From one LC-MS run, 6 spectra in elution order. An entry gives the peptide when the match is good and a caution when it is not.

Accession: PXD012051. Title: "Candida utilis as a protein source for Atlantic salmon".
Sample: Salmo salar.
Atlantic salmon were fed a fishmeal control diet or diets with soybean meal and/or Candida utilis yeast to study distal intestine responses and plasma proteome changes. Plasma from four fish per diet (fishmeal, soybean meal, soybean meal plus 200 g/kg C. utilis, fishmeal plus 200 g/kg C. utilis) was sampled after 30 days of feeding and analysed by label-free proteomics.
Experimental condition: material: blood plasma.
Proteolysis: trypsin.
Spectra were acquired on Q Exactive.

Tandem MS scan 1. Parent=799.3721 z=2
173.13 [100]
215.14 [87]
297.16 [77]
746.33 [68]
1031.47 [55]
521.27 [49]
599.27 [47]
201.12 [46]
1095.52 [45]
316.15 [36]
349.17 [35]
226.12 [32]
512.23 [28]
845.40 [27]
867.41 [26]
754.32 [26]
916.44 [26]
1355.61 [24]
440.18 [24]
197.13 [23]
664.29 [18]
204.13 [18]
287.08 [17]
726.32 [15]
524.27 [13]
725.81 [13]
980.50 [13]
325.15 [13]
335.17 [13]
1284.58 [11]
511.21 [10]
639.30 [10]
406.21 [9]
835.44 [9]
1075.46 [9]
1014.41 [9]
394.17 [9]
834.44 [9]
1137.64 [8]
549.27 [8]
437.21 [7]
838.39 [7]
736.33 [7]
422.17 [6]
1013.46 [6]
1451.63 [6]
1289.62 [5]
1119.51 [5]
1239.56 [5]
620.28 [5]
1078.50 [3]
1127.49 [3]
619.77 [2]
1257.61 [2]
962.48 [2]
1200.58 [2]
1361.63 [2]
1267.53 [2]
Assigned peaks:
y3+ 349.17
y4+ 512.23
y5+ 599.27
y6+ 746.33
y7+ 845.40
y8+ 916.44
y9+ 1031.47
y12+ 1284.58
y13+ 1355.61
b14+ 1451.63
y9-H2O+ 1013.46
b7-H2O+ 664.29
a2+ 215.14
internal-AN(-nh3)GV 325.15
Putative peptide: ELAN(-nh3)GVDAVFSYSDK, 70% or anything else, 30%

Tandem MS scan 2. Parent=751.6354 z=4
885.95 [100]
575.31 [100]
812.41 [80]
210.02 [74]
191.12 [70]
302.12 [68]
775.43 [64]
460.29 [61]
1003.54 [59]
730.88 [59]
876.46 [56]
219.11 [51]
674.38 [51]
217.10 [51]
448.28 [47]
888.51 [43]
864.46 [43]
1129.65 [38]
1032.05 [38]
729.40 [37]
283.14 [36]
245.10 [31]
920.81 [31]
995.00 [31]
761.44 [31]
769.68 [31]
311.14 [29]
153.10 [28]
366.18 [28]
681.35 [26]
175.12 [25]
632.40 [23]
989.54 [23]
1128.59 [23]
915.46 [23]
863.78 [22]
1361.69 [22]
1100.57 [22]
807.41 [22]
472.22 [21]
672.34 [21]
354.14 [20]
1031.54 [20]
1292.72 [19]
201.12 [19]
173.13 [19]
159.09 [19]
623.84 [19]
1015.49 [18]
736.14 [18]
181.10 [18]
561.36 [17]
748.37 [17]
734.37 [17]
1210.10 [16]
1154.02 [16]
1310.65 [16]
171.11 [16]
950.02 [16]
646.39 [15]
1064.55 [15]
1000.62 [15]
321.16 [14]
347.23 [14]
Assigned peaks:
y3+ 347.23
y4+ 448.28
y5+ 561.36
y6+ 632.40
y7+ 761.44
y8+ 876.46
y9+ 989.54
y17++ 950.02
y18++ 1031.54
y20++ 1128.59
y21++ 1210.10
y23+++ 863.78
b2+ 245.10
b3+ 302.12
b5+ 472.22
b7+ 748.37
b18+++ 672.34
b19++ 1064.55
b25+++ 915.46
a2+ 217.10
y18++ M+1 1032.05
Putative peptide: (ac)-MAGLGLYGHYVRPHVGTYLDEAITSIK, 85% or anything else, 15%
Bonds covered: 16 of 26

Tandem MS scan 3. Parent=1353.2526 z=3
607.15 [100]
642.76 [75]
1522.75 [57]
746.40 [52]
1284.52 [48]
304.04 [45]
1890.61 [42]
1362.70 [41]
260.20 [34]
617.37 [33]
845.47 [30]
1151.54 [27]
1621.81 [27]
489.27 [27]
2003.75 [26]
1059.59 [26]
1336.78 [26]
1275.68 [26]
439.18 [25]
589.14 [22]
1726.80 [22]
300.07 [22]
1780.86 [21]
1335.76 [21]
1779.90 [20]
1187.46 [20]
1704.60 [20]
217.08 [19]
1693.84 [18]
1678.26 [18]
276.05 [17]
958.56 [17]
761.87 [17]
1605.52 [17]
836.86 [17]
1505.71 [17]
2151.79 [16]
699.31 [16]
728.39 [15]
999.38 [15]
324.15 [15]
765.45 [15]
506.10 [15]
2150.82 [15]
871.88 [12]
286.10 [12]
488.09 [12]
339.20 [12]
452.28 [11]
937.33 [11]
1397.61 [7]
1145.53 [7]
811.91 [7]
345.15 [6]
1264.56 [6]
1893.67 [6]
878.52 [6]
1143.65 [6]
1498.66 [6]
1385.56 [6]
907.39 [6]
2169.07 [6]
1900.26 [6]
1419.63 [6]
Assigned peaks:
y2+ 260.20
y4+ 489.27
y5+ 617.37
y6+ 746.40
y7+ 845.47
y8+ 958.56
y9+ 1059.59
y11+ 1275.68
y12+ 1362.70
y13+ 1522.75
y13++ 761.87
y14+ 1621.81
y16+ 1779.90
b2+ 304.04
b4+ 506.10
b5+ 607.15
b13+ 1605.52
b14+ 1704.60
b17+ 2003.75
b18+ 2150.82
y6-H2O+ 728.39
y13-NH3+ 1505.71
b4-H2O+ 488.09
b5-H2O+ 589.14
b16-NH3++ 937.33
a2+ 276.05
internal-DT 217.08
internal-PPE 324.15
internal-PPED 439.18
Putative peptide: C(pyrocam)C(cam)SDTPPEDC(cam)ERDVADLFQSAVC(cam)SSETLVEKNDLK, 90%
Bonds covered: 19 of 34

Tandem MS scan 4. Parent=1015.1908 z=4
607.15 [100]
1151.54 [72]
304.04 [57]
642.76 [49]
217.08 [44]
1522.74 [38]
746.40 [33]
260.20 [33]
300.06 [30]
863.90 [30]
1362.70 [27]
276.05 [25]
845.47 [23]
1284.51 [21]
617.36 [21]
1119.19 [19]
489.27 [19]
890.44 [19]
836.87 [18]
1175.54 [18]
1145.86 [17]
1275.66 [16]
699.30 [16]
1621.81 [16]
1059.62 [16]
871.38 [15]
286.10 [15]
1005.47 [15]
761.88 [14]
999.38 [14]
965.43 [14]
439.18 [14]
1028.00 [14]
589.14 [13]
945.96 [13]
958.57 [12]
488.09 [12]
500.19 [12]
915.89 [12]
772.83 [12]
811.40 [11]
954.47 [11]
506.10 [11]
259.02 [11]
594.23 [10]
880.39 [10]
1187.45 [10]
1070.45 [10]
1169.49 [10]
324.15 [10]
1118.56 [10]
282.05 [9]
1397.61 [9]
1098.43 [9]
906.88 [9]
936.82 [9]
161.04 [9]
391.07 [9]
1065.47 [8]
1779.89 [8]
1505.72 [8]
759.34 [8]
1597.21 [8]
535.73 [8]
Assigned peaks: no ion series assigned
Putative peptide: no reliable match

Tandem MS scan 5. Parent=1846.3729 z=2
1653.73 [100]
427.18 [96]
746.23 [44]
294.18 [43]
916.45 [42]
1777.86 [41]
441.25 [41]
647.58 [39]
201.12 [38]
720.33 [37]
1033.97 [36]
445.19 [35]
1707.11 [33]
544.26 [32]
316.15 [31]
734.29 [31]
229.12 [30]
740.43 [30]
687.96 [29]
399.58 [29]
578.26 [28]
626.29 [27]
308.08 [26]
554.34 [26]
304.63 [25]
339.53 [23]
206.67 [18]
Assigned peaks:
y2+ 294.18
y3+ 441.25
y4+ 554.34
y6+ 740.43
y14+ 1653.73
b2+ 229.12
b3+ 316.15
b4+ 445.19
b5+ 544.26
b4-H2O+ 427.18
a2+ 201.12
Putative peptide: DISEVFPGIPDHLDAAVVC(cam)PAPDC(cam)EEDSVIFFK selected as M+3, 90%
Bonds covered: 9 of 32
From protein: Hemopexin (hpxa, A0A1S3PQV6)
Species: Salmo salar

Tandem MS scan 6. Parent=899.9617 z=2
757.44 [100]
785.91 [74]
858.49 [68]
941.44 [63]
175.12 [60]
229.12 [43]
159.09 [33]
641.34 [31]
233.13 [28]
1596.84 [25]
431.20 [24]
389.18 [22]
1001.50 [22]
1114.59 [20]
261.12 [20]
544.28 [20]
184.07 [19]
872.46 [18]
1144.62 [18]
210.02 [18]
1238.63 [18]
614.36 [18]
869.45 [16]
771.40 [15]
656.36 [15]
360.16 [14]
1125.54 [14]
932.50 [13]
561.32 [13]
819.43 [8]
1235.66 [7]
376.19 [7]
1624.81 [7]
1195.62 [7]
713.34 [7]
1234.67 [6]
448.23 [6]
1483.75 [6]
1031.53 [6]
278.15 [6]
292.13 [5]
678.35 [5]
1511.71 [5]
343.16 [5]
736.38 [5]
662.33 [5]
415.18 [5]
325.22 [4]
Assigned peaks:
y1+ 175.12
y5+ 614.36
y7+ 858.49
y13++ 785.91
b2+ 229.12
b3+ 360.16
b4+ 431.20
b5+ 544.28
b8+ 941.44
b14+ 1624.81
y9-NH3+ 1125.54
y10-NH3+ 1238.63
Putative peptide: VEMAILFDLMPTQIR with a sodium ion in place of a proton (+21.982 Da) (unlocalised), 90%
From protein: Complement C5 isoform X1 (c5, A0A1S3PRG9)
Species: Salmo salar